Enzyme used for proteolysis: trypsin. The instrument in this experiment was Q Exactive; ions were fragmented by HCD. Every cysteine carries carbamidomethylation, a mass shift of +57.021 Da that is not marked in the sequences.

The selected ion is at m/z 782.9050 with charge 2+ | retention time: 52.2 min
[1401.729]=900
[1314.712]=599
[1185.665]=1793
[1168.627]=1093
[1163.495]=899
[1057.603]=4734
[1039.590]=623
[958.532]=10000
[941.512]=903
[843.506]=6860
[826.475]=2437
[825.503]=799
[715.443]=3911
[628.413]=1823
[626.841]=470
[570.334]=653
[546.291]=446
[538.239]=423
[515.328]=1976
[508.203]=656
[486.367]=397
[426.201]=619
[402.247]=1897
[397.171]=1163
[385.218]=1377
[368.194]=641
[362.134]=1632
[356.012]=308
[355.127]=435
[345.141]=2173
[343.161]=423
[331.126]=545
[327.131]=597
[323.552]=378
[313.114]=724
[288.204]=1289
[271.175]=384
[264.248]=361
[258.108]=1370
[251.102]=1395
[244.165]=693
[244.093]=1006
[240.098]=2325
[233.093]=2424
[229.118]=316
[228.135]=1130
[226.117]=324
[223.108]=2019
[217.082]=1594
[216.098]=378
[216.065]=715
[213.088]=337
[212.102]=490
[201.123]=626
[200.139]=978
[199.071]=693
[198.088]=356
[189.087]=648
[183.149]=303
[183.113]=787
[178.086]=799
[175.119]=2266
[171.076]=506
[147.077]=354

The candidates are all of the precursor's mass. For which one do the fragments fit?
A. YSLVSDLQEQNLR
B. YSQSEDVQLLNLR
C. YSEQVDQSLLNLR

Candidate C. How many b and y ions match? 6 for A, 8 for B and 14 for C.

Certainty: 99%
Marked peaks: 958.53 -> y8; 843.51 -> y7; 1057.60 -> y9; 715.44 -> y6; 826.48 -> y7-NH3; 233.09 -> b2-H2O; 240.10 -> int EQ-H2O; 175.12 -> y1; 345.14 -> int SEQ; 223.11 -> a2; 515.33 -> y4; 402.25 -> y3; 628.41 -> y5; 1185.67 -> y10; 362.13 -> b3-H2O; 217.08 -> int SE; 251.10 -> b2; 385.22 -> y3-NH3; 258.11 -> int EQ; 288.20 -> y2; 228.14 -> int QV; 1168.63 -> y10-NH3; 244.09 -> int DQ; 200.14 -> int QV-CO; 941.51 -> y8-NH3; 1401.73 -> y12; 825.50 -> y7-H2O; 183.11 -> int SL-H2O; 313.11 -> int DQS-H2O; 199.07 -> int SE-H2O; 508.20 -> b4; 189.09 -> int SE-CO; 201.12 -> int SL; 1039.59 -> y9-H2O; 1314.71 -> y11; 327.13 -> int SEQ-H2O; 331.13 -> int DQS; 343.16 -> int QVD; 271.18 -> y2-NH3; 216.10 -> int QS; 198.09 -> int QS-H2O